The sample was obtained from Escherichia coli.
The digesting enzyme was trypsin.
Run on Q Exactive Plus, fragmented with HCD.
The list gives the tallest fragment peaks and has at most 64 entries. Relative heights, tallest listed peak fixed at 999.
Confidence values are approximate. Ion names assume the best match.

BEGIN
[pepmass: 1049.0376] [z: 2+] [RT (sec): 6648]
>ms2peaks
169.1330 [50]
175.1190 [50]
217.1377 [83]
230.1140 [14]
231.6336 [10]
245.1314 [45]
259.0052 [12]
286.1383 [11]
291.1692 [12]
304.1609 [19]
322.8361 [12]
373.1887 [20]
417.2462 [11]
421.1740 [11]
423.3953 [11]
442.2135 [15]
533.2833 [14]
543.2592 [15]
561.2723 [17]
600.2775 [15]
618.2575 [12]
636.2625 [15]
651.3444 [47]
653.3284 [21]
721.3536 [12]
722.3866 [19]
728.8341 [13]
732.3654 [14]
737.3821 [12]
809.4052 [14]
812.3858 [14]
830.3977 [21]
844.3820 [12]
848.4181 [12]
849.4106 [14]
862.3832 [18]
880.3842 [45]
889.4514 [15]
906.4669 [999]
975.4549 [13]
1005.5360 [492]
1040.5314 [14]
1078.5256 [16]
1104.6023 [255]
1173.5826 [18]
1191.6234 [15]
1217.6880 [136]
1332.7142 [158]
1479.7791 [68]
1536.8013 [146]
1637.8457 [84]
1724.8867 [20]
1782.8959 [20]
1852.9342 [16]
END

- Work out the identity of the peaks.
  175.1190: y1, 217.1377: a2, 245.1314: b2, 304.1609: y2, 373.1887: b4, 417.2462: y3, 421.1740: int(TGFD), 442.2135: b5-H2O, 543.2592: b6-H2O, 561.2723: b6, 600.2775: b7-H2O, 651.3444: y5, 722.3866: y6, 809.4052: y7, 862.3832: b9-H2O, 880.3842: b9, 906.4669: y8, 975.4549: b10-H2O, 1005.5360: y9, 1040.5314: parent-NH3++, 1104.6023: y10, 1173.5826: b12-H2O, 1217.6880: y11, 1332.7142: y12, 1479.7791: y13, 1536.8013: y14, 1637.8457: y15, 1724.8867: y16, 1852.9342: y18

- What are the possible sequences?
  LMAGSTGFDLVVPSASFLER - 99%

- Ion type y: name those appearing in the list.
  y1, y2, y3, y5, y6, y7, y8, y9, y10, y11, y12, y13, y14, y15, y16 and y18.

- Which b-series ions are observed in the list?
  b2, b4, b6 and b9.